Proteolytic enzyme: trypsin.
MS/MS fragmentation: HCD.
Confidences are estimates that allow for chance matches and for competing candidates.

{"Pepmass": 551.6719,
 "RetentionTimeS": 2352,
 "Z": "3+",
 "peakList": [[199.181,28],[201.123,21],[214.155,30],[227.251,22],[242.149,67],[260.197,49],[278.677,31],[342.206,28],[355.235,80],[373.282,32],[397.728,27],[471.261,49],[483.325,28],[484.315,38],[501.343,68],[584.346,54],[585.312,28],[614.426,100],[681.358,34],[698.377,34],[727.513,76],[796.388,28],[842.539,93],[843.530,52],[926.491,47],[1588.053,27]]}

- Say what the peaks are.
  614.426	y5
842.539	y7
355.235	int. LIQ
727.513	y6
501.343	y4
242.149	int. IQ
584.346	b5
260.197	y2
471.261	b4
926.491	b8
484.315	y4-17
681.358	b6-17
698.377	b6
373.282	y3
214.155	int. IQ-28
342.206	int. LDL
397.728	b7-17^2

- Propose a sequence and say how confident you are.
  IKDNLNLDLIQIIK
Probability: 99%

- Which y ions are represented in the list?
  y2, y3, y4, y5, y6 and y7.

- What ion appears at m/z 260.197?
  You are looking at y2 at m/z 260.197, which corresponds to the last 2 residues (IK), charge 1+.